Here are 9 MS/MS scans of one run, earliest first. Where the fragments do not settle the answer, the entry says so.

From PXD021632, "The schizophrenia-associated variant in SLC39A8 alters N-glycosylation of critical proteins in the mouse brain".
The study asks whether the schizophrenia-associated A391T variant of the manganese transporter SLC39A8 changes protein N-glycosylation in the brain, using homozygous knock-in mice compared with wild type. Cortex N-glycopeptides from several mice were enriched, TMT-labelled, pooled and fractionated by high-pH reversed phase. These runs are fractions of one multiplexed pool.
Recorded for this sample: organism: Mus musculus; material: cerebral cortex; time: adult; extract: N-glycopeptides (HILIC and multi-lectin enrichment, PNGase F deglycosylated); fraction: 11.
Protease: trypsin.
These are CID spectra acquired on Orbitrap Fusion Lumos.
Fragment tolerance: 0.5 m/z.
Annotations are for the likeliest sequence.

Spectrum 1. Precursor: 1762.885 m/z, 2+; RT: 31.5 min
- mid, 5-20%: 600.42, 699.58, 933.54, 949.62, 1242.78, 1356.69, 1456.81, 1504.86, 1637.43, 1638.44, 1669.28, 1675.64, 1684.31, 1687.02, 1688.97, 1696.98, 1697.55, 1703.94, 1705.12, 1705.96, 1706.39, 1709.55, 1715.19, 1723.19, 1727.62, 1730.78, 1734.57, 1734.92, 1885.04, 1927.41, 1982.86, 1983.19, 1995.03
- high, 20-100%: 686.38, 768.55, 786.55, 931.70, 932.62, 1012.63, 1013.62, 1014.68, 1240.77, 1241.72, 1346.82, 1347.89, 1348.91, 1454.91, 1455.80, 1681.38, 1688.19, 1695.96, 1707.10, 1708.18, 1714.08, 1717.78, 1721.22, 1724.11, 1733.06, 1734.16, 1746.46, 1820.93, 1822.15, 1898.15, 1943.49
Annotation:
y5 686.38
y8 +N[+0.9840]VL 1013.62
y10 +LD 1241.72
y11 +D 1356.69
y15 1820.93
b4 600.42
b5 +V 699.58
b6 +S 786.55
b7 +Y 949.62
b11 1346.82
b13 +SA 1504.86
b6-18 768.55
b7-18 931.70
b15-18 1687.02
y8 M+1 1014.68
y10 M+1 1242.78
b11 M+1 1347.89
Candidate: [+229.1629]-LSAVVSYPNADSATVSYDVDLDN[+0.9840]VLPEWVR - moderate, 80%; else [+229.1629]-LSAVVSYPNADSATVSYDVDLDNVLPEWVR at M+1 - very low, 10%
The extra dalton could be deamidation or an isotope peak.

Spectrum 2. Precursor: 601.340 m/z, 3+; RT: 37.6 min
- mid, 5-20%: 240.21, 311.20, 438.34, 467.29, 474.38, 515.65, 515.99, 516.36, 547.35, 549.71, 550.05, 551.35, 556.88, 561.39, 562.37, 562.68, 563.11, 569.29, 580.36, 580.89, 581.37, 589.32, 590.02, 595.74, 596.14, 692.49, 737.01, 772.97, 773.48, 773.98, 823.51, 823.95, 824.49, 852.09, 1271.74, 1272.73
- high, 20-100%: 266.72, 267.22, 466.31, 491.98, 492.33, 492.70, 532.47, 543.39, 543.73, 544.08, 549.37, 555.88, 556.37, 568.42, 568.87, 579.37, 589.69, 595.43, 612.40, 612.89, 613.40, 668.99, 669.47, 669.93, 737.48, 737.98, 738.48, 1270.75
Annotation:
y2 +K[+229.1629]R 532.47
y2^2+ 266.72
y6^2+ 474.38
y7^2+ +Y 555.88
y8^2+ +I 612.40
y9^2+ +I 668.99
y10^2+ +H 737.48
y10^3+ 492.33
y11^2+ +A 772.97
y11^3+ 515.99
y12^2+ +T 823.51
y12^3+ 549.37
y13^2+ +G 852.09
y13^3+ 568.42
b5 466.31
b6 +I 579.37
b7 +I 692.49
b12 1270.75
b3-18 240.21
b4-18 311.20
b6-18 561.39
a5 438.34
a6 551.35
precursor-18^3+ 595.43
b5 M+1 467.29
b6 M+1 580.36
b12 M+1 1271.74
Candidate: VGTAHIIYNSVDK[+229.1629]R - very high, 99%

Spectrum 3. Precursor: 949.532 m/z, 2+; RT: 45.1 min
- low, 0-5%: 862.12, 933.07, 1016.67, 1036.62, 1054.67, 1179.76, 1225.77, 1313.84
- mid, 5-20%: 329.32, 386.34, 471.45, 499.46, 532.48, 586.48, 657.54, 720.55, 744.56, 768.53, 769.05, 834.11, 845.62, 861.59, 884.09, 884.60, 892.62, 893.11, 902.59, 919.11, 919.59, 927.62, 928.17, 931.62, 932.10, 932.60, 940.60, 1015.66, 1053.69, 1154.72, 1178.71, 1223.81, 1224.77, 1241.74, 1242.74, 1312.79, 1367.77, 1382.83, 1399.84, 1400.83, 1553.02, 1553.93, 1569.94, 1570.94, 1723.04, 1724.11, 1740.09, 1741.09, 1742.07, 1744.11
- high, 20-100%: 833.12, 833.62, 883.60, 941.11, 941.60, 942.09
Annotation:
y4 720.55
y5 +Y 883.60
y7 +GL 1053.69
y8 +T 1154.72
y9 +S 1241.74
y10 +A 1312.79
y11 +S 1399.84
y13 +GL 1569.94
b1 +[+229.1629]-V 329.32
b2 +G 386.34
b3 +L 499.46
b4 +S 586.48
b5 +A 657.54
b6 +S 744.56
b7 +T 845.62
b8 +G 902.59
b9 +L 1015.66
b10 +Y 1178.71
b11^2+ +K[+229.1629] 768.53
b12^2+ +E 833.12
y7-17 1036.62
y9-18 1223.81
y9-17 1224.77
y11-17 1382.83
y13-17 1553.02
a3 471.45
precursor-18^2+ 940.60
b9 M+1 1016.67
y7 M+1 1054.67
b10 M+1 1179.76
y9-17 M+1 1225.77
y9 M+1 1242.74
y10 M+1 1313.84
y11 M+1 1400.83
y13-17 M+1 1553.93
y13 M+1 1570.94
Candidate: [+229.1629]-VGLSASTGLYK[+229.1629]ETN - very high, 99%

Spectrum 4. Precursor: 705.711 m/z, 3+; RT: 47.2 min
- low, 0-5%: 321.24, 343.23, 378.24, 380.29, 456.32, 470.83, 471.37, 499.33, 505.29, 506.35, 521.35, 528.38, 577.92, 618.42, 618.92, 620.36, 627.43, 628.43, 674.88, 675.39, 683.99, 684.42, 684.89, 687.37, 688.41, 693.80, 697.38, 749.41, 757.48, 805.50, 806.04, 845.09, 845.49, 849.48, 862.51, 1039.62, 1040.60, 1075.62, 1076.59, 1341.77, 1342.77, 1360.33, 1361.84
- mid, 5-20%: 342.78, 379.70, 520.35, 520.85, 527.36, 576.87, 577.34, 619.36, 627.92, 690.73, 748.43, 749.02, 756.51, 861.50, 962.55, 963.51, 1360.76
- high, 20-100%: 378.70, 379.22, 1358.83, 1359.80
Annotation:
y4 505.29
y5 +N 619.36
y6 +E 748.43
y7 +L 861.50
y8 +T 962.55
y9 +I 1075.62
y12 +PSV 1358.83
b4^2+ 321.24
b5 +D 756.51
b5^2+ 378.70
b7^2+ +PS 470.83
b8 +V 1039.62
b8^2+ 520.35
b9^2+ +I 576.87
b10^2+ +T 627.43
b11^2+ +L 683.99
b2-17 456.32
b3-17 527.36
b10-18^2+ 618.42
b3-17 M+1 528.38
y5 M+1 620.36
b5 M+1 757.48
y7 M+1 862.51
b8 M+1 1040.60
Candidate: [+229.1629]-RSAPDPSVITLENSWGR at M+1 - moderate, 75%; else [+229.1629]-RSAPDPSVITLEN[+0.9840]SWGR - very low, 25%
The extra dalton could be deamidation or an isotope peak.

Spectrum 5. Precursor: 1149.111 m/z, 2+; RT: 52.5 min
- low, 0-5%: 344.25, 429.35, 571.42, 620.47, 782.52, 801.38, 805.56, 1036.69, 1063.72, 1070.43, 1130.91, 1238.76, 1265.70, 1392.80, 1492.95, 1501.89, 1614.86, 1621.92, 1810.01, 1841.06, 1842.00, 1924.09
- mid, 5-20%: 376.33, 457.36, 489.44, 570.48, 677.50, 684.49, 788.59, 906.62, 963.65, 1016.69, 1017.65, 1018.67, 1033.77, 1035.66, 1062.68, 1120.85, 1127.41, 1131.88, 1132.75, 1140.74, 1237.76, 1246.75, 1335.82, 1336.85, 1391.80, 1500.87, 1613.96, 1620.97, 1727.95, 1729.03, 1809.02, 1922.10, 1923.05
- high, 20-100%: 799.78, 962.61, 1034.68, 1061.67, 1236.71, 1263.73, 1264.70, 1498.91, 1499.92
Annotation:
y1 +K[+229.1629] 376.33
y2 +I 489.44
y3 +M 620.47
y4 +G 677.50
y5 +Q 805.56
y6 +T 906.62
y7 +Q 1034.68
y9 +SN[+0.9840] 1236.71
y10 +V 1335.82
y11 +Y 1498.91
y12 +D 1613.96
y13 +N 1727.95
y14 +I 1841.06
b1 +[+229.1629]-N 344.25
b2 +L 457.36
b3 +I 570.48
b4 +N 684.49
b5 +D 799.78
b6 +Y 962.61
b7 +V 1061.67
b9 +SN[+0.9840] 1263.73
b10 +Q 1391.80
b11 +T 1492.95
b12 +Q 1620.97
b14 +GM 1809.02
b15 +I 1922.10
y5-17 788.59
y7-18 1016.69
y7-17 1017.65
b5-17 782.52
b9-17 1246.75
a2 429.35
a7 1033.77
b3 M+1 571.42
b6 M+1 963.65
y7-17 M+1 1018.67
y7 M+1 1035.66
b7 M+1 1062.68
y9 M+1 1237.76
b9 M+1 1264.70
y10 M+1 1336.85
b10 M+1 1392.80
y11 M+1 1499.92
y12 M+1 1614.86
b12 M+1 1621.92
y13 M+1 1729.03
b14 M+1 1810.01
y14 M+1 1842.00
b15 M+1 1923.05
Candidate: [+229.1629]-NLINDYVSN[+0.9840]QTQGMIK[+229.1629] - very high, 99%
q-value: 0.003

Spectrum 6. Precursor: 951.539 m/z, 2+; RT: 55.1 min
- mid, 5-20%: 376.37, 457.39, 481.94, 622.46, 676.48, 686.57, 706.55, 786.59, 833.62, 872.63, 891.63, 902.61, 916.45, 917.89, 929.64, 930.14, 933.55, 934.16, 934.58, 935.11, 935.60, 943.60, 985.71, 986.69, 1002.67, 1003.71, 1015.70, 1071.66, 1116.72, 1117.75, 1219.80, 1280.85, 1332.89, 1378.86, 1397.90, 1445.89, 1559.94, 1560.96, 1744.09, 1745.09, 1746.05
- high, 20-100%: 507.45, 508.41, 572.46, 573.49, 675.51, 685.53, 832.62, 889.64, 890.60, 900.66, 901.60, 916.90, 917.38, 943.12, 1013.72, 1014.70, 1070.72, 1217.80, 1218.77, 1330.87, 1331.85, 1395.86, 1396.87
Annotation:
y1 +K[+229.1629] 376.37
y2 +M 507.45
y3 +D 622.46
y5 +PL 832.62
y6 +G 889.64
y7 +I 1002.67
y8 +N 1116.72
y9 +T 1217.80
y10 +I 1330.87
y11 +N[+0.9840] 1445.89
y12 +N 1559.94
b2 +[+229.1629]-LN 457.39
b3 +N[+0.9840] 572.46
b4 +I 685.53
b5 +T 786.59
b6 +N 900.66
b7 +I 1013.72
b8 +G 1070.72
b10 +PL 1280.85
b11 +D 1395.86
b11-17 1378.86
y6-17 or a6 872.63
y7-17 or a7 985.71
y2 M+1 508.41
b3 M+1 573.49
b4 M+1 686.57
y5 M+1 833.62
y6 M+1 890.60
b6 M+1 901.60
y7 M+1 1003.71
b7 M+1 1014.70
b8 M+1 1071.66
y8 M+1 1117.75
y9 M+1 1218.77
y10 M+1 1331.85
b11 M+1 1396.87
y12 M+1 1560.96
Candidate: [+229.1629]-LNN[+0.9840]ITNIGPLDMK[+229.1629] - very high, 98%
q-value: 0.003

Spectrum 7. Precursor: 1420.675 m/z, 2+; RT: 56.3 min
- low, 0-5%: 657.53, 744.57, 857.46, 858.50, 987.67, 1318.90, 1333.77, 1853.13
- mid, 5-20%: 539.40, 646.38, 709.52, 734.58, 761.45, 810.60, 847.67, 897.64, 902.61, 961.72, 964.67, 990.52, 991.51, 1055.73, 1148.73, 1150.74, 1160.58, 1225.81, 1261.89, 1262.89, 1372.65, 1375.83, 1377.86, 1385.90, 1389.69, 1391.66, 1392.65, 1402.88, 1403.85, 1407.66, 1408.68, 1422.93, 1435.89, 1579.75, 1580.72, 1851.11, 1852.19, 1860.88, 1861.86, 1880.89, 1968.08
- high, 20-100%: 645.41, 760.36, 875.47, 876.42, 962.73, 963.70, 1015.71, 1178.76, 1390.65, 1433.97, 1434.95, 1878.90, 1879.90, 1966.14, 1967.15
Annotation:
y5 645.41
y6 +D 760.36
y7 +D 875.47
y8 +N[+0.9840] 990.52
y10 +GL 1160.58
y12 +C[+57.0215]S 1407.66
y14 +GN[+0.9840] 1579.75
y16 +WL 1878.90
b2 +[+229.1629]-FK[+229.1629] 734.58
b3 +L 847.67
b4 +D 962.73
b5 +W 1148.73
b6 +L 1261.89
b7 +G 1318.90
b8 +N[+0.9840] 1433.97
b12 1851.11
b13 +N[+0.9840] 1966.14
b19^2+ 1333.77
y7-18 857.46
y12-18 1389.69
y12-17 1390.65
y16-18 1860.88
y5 M+1 646.38
y6 M+1 761.45
y7 M+1 876.42
b4 M+1 963.70
y8 M+1 991.51
b6 M+1 1262.89
y12-17 M+1 1391.66
y12 M+1 1408.68
b8 M+1 1434.95
y14 M+1 1580.72
b12 M+1 1852.19
y16 M+1 1879.90
b13 M+1 1967.15
Candidate: [+229.1629]-FK[+229.1629]LDWLGN[+0.9840]C[+57.0215]SGLN[+0.9840]DDSYGYR - very high, 99%
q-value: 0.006

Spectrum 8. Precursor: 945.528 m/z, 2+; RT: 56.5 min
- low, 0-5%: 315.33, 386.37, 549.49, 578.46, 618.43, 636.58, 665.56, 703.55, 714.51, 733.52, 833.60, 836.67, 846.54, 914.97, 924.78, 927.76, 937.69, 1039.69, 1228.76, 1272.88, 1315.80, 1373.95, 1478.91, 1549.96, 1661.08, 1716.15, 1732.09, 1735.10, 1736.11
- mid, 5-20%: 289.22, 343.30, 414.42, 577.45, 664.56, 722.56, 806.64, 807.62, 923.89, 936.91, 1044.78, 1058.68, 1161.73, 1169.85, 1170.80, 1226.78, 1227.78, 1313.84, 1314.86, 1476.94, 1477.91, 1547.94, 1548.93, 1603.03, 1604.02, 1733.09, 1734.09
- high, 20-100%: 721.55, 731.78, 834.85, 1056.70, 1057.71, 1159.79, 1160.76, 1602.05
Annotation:
y2 +NR 289.22
y5 +TLD 618.43
y6 +L 731.78
y7 +N[+0.9840] 846.54
y9 +PL 1056.70
y10 +I 1169.85
y11 +G 1226.78
y12 +S 1313.84
y13 +Y 1476.94
y14 +A 1547.94
b1 +[+229.1629]-L 343.30
b2 +A 414.42
b3 +Y 577.45
b4 +S 664.56
b5 +G 721.55
b6 +I 834.85
b8 +PL 1044.78
b9 +N[+0.9840] 1159.79
b10 +L 1272.88
b11 +T 1373.95
b13 +LD 1602.05
b14 +N 1716.15
y6-17 714.51
y9-17 1039.69
b5-18 703.55
a1 315.33
a3 549.49
a4 636.58
a6 806.64
precursor-18^2+ 936.91
b3 M+1 578.46
b4 M+1 665.56
b5 M+1 722.56
y9 M+1 1057.71
b9 M+1 1160.76
y10 M+1 1170.80
y11 M+1 1227.78
y12 M+1 1314.86
y13 M+1 1477.91
y14 M+1 1548.93
b13 M+1 1603.03
Candidate: [+229.1629]-LAYSGIPLN[+0.9840]LTLDNR - very high, 99%
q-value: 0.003

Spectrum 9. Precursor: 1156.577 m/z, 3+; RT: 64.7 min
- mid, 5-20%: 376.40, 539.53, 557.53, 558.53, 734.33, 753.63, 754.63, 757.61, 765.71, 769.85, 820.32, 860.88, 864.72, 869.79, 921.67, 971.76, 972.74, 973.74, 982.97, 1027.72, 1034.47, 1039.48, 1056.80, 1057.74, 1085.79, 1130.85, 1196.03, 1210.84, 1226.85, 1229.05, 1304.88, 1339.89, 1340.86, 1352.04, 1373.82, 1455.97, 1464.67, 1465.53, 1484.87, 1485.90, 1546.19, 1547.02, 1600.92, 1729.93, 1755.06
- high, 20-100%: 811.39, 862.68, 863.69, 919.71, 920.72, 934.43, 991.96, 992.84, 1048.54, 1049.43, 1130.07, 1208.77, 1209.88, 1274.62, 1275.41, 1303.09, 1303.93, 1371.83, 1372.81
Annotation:
y1 +K[+229.1629] 376.40
y2 +Y 539.53
y4 +PE 765.71
y5 +P 862.68
y6 +G 919.71
y8 +C[+57.0215]E 1208.77
y9 +Y 1371.83
y10 +I 1484.87
b4 757.61
b6 +WL 1056.80
b7^2+ +G 557.53
b10^2+ +HTN[+0.9840] 734.33
b11^2+ +A 769.85
b12^2+ +T 820.32
b13^2+ +V 869.79
b14^2+ +E 934.43
b15^2+ +D 991.96
b17^2+ +IY 1130.07
b18^2+ +C[+57.0215] 1209.88
b20^2+ +EG 1303.09
b23^2+ +PPE 1464.67
b24^2+ +Y 1546.19
a7 1085.79
y5 M+1 863.69
y6 M+1 920.72
b6 M+1 1057.74
y9 M+1 1372.81
y10 M+1 1485.90
Candidate: [+229.1629]-WLVEWLGHTN[+0.9840]ATVEDIYC[+57.0215]EGPPEYK[+229.1629] at M+2 - high, 90%